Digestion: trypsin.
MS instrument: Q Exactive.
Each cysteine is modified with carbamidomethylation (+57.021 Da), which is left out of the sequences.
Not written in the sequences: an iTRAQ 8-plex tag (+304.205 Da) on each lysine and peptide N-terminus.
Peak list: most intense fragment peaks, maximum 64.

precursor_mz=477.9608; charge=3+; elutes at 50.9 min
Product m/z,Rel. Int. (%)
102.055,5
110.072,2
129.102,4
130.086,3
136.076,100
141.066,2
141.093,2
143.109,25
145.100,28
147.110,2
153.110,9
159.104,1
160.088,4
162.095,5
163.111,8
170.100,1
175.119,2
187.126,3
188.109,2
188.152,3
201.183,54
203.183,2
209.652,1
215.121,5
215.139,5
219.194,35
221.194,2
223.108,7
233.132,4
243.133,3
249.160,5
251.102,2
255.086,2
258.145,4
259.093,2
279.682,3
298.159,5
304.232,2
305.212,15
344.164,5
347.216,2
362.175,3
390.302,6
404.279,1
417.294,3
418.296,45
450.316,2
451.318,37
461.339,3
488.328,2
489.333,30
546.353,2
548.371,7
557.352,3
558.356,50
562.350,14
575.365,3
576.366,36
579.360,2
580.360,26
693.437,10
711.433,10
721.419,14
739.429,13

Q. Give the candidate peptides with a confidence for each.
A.
#1 LASYLEK: near certain, 99%

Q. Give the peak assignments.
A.
ion	m/z
Imm-Y	136.076
b3-H2O	558.356
b1	418.296
y1	451.318
b3	576.366
b2	489.333
y2	580.360
whole tag	305.212
b4-H2O	721.419
y2-H2O	562.350
b4	739.429
a4	711.433
a3	548.371
int. SY-CO	223.108
a1	390.302
Imm-E	102.055
int. LE-CO	215.139
a2	461.339
int. LE	243.133
int. SY	251.102

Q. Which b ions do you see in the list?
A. b1, b2, b3 and b4.

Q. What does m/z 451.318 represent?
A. What appears at m/z 451.318 is y1, namely the last residue (K), charge 1+.

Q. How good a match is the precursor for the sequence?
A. The m/z calculates to 477.9604, so the error is +0.8 ppm.